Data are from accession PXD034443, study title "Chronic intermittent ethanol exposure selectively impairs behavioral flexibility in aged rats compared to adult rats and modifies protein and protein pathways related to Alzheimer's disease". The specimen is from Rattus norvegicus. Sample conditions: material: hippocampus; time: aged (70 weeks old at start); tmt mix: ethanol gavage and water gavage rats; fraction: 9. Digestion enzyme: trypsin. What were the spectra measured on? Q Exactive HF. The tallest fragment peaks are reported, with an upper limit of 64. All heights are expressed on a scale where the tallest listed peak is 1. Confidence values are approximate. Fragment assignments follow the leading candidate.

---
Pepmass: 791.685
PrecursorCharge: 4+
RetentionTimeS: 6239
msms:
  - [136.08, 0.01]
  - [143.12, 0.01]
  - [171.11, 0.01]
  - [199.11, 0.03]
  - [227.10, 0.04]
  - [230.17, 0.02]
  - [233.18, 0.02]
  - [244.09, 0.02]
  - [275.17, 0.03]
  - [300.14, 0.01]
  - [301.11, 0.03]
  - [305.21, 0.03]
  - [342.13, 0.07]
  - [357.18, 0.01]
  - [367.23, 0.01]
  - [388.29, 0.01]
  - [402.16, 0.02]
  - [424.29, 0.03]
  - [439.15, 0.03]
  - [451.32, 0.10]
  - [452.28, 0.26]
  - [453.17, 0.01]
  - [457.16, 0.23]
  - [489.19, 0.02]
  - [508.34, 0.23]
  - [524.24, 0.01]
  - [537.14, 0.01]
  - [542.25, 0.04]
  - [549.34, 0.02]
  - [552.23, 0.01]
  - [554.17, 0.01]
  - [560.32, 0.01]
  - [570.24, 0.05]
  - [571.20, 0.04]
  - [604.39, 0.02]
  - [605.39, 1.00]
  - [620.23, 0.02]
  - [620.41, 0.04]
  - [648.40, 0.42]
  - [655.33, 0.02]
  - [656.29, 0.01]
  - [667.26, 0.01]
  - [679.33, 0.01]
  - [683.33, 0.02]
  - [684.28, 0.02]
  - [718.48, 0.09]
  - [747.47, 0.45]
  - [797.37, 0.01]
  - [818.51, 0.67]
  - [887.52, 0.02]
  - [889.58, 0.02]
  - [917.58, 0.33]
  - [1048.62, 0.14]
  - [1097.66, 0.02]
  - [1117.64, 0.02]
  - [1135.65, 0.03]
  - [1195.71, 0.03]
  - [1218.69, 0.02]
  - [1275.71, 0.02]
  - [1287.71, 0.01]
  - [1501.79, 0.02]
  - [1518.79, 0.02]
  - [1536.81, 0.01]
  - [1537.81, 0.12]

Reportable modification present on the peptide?
Yes, it bears a TMTpro tag on the N-terminus and a TMTpro tag on K24.

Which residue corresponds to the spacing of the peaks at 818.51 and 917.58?
Observed difference: 99.07. Matching residue: valine (V). Residue mass: 99.07.

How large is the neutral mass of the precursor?
The value is 3162.711 Da, the product of (m/z − 1.00728) and 4.

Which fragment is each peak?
[(451.32, "y1+ +K(+304.21)"), (508.34, "y2+ +G"), (605.39, "y3+ +P"), (718.48, "y4+ +L"), (1287.71, "y9+"), (452.28, "b1+ +(+304.21)-F"), (549.34, "b2+ +P"), (648.40, "b3+ +V"), (747.47, "b4+ +V"), (818.51, "b5+ +A"), (917.58, "b6+ +V"), (1048.62, "b7+ +M"), (1135.65, "b8+ +S"), (1536.81, "b12+"), (1117.64, "b8-H2O+"), (1218.69, "b9-H2O+"), (1275.71, "b10-H2O+"), (1518.79, "b12-H2O+"), (424.29, "a1+"), (620.41, "a3+"), (889.58, "a6+"), (143.12, "int VA-CO"), (171.11, "int VA"), (199.11, "int PE-CO"), (227.10, "int PE"), (244.09, "int NE"), (301.11, "int GNE"), (342.13, "int PED"), (357.18, "int NEL"), (367.23, "int PVVA"), (402.16, "int TGNE"), (457.16, "int PEDD"), (570.24, "int PEDDL"), (683.33, "int PEDDLL"), (305.21, "tag ion")]

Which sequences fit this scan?
#1 (+304.21)-FPVVAVMSTGNELLNPEDDLLPGK(+304.21) (prob. 99%)

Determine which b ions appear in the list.
b1, b2, b3, b4, b5, b6, b7, b8 and b12.

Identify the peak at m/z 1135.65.
m/z 1135.65, ion b8+, the first 8 residues (FPVVAVMS), charge 1+.

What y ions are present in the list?
y1, y2, y3, y4 and y9.